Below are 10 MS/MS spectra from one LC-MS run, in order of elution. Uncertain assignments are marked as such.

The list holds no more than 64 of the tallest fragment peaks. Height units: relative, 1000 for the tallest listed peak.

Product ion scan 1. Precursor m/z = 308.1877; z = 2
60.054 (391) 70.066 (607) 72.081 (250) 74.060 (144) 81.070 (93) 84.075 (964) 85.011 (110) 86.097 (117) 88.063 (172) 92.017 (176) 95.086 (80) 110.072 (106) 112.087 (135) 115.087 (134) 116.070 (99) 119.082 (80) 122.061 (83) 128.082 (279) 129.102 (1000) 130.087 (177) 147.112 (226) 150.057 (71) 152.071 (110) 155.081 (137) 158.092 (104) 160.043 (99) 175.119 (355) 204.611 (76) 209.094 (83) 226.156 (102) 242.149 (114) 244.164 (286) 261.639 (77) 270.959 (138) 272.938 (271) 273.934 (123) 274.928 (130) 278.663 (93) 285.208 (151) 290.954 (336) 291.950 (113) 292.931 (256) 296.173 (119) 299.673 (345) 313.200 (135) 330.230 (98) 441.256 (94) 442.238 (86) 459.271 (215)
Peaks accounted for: no assignments
Assignment: unknown
Observed mass: 614.361 Da

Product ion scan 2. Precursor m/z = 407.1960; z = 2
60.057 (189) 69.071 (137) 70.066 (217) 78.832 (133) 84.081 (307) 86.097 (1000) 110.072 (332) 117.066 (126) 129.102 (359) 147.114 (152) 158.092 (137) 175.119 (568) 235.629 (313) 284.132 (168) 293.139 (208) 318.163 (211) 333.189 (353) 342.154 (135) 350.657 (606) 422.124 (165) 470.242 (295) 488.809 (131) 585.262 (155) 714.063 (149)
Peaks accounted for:
ion	m/z
immonium L/I	86.097
y6^2	350.657
y1	175.119
y3	333.189
immonium H	110.072
y4^2	235.629
y4	470.242
y5^2	293.139
y5-H2O^2	284.132
y1-NH3	158.092
Assignment: IDDHSAR - 85%
Formula: C32H52N12O13; Monoisotopic mass: 812.3777 Da; Observed mass: 812.377 Da; Order not fixed by the main ion series: S5-A6

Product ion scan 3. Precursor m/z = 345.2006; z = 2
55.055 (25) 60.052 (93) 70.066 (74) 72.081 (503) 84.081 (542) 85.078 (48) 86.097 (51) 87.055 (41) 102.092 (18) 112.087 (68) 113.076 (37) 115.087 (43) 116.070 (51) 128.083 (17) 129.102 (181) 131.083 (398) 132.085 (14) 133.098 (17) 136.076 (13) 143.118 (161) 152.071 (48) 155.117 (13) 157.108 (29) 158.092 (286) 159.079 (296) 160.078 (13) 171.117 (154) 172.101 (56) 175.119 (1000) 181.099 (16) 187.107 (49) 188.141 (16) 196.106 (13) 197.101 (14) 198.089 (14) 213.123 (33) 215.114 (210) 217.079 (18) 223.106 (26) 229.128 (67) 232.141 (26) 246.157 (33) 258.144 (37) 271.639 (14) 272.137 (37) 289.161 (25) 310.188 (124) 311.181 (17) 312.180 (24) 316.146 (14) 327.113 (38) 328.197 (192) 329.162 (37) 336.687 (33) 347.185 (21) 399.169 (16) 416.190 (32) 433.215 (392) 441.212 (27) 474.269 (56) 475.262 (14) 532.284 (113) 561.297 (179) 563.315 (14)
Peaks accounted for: no assignments
Assignment: unidentified
Observed mass: 688.387 Da

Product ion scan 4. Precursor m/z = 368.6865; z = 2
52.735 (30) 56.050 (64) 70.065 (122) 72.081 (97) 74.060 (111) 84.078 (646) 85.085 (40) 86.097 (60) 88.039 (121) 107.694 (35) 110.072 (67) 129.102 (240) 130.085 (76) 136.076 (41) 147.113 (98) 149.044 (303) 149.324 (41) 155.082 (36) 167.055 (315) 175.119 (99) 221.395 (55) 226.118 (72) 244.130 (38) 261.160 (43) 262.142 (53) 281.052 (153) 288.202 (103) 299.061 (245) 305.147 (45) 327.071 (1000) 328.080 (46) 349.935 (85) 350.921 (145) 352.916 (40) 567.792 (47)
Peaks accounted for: no assignments
Assignment: unassigned
Observed mass: 735.358 Da

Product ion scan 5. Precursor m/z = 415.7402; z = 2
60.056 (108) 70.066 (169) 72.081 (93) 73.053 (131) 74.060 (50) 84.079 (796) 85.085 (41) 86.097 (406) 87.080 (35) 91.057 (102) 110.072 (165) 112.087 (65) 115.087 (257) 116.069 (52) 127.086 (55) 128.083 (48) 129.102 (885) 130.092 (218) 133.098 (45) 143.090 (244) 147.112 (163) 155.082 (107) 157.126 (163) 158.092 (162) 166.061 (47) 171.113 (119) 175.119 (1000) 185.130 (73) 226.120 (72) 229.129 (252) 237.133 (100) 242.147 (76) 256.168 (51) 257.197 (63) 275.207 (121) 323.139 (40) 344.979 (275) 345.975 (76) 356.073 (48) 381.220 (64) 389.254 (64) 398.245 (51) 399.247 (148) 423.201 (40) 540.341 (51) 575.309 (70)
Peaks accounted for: no assignments
Assignment: none found
Observed mass: 829.466 Da

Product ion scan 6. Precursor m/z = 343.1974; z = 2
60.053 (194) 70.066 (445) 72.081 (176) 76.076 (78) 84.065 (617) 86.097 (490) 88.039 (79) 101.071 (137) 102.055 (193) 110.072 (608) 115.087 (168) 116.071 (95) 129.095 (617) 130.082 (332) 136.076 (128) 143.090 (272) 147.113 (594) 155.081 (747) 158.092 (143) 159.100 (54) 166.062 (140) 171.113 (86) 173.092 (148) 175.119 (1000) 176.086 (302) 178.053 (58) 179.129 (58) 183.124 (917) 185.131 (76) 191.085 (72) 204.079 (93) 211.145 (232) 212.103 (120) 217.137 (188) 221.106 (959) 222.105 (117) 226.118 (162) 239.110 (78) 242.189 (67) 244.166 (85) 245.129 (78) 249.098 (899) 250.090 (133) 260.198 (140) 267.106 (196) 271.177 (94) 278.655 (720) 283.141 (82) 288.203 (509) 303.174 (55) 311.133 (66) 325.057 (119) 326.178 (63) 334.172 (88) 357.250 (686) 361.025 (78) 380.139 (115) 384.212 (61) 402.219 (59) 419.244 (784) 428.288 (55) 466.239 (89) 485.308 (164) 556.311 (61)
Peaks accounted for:
ion	m/z
y3	357.250
y1	147.113
immonium L/I	86.097
immonium P	70.066
a1	102.055
y5	485.308
a2	173.092
y2	260.198
y2-H2O	242.189
b4-H2O	311.133
y4	428.288
Assignment: EAGAPIK - 85%
Formula: C30H52N8O10; Monoisotopic mass: 684.3806 Da; Observed mass: 684.380 Da; Order not fixed by the main ion series: E1-A2

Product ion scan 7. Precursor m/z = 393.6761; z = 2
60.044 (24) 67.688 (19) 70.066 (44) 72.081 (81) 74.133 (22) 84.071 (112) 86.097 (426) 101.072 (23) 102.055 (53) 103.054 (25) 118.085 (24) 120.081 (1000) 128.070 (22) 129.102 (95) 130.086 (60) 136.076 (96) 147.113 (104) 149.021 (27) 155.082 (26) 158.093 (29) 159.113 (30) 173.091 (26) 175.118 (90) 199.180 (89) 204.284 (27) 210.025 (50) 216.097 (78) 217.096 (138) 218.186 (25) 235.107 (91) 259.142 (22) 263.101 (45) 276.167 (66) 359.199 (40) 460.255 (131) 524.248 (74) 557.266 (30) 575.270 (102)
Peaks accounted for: no assignments
Assignment: none found
Observed mass: 785.338 Da

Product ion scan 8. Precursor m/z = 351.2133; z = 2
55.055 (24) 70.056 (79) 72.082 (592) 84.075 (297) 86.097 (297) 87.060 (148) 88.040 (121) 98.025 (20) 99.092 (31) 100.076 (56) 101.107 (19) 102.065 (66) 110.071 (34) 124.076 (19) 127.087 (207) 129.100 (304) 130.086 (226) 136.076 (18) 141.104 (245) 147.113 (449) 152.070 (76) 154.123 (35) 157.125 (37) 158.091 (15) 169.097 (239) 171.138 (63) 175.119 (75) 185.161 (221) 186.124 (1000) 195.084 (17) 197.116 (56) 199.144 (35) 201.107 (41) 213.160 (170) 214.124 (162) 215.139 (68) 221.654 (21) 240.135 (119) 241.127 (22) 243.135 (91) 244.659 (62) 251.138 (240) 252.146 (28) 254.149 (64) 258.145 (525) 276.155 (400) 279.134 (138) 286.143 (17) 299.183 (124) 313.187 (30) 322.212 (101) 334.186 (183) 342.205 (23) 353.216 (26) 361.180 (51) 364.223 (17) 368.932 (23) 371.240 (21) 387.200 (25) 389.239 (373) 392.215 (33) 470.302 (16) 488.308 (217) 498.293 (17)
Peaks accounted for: no assignments
Assignment: not identified
Observed mass: 700.412 Da

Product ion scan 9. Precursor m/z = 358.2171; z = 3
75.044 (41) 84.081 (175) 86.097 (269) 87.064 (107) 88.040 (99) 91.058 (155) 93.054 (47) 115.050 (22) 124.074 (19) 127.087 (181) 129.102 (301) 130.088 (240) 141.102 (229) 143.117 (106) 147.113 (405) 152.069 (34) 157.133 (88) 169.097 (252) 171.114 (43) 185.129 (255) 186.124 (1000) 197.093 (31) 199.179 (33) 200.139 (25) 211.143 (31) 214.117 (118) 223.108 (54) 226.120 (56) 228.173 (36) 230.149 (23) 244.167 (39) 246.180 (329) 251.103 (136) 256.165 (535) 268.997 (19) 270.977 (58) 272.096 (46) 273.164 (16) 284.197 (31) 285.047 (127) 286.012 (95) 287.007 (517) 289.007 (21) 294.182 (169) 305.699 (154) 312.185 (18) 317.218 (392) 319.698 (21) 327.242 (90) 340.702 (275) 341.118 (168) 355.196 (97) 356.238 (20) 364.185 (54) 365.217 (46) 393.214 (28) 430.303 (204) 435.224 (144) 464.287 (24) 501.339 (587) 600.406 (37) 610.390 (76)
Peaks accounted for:
ion	m/z
y1	147.113
y3	317.218
y1-H2O	129.102
immonium L/I	86.097
y1-NH3	130.088
b3-H2O^2	141.102
y4	430.303
immonium K-NH3	84.081
b2	200.139
Assignment: KAVSEQLGIK - 55%
Observed mass: 1071.629 Da

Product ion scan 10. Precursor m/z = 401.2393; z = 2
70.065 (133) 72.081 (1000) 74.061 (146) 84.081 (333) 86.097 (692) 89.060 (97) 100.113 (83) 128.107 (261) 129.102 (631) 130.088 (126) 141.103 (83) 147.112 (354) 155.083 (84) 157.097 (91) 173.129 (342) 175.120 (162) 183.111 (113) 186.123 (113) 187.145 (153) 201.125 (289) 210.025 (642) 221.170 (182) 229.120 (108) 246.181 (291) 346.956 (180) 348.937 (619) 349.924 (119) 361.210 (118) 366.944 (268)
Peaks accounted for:
ion	m/z
immonium V	72.081
immonium L/I	86.097
y1-H2O	129.102
y1	147.112
immonium K-NH3	84.081
y2	246.181
a2	201.125
y1-NH3	130.088
y3	361.210
b2	229.120
Assignment: IDIVDVK - 55%
Observed mass: 800.464 Da

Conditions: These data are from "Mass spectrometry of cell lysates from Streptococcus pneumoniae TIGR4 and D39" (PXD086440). Species listed for the study: Streptococcus pneumoniae TIGR4 and Streptococcus pneumoniae D39. Experimental condition: strain: TIGR4; genotype: wild type; material: cell lysate; extract: size-exclusion fractions 4-5, >10 kDa, SDS-PAGE band. The digest was prepared with trypsin. Instrument: Q Exactive HF.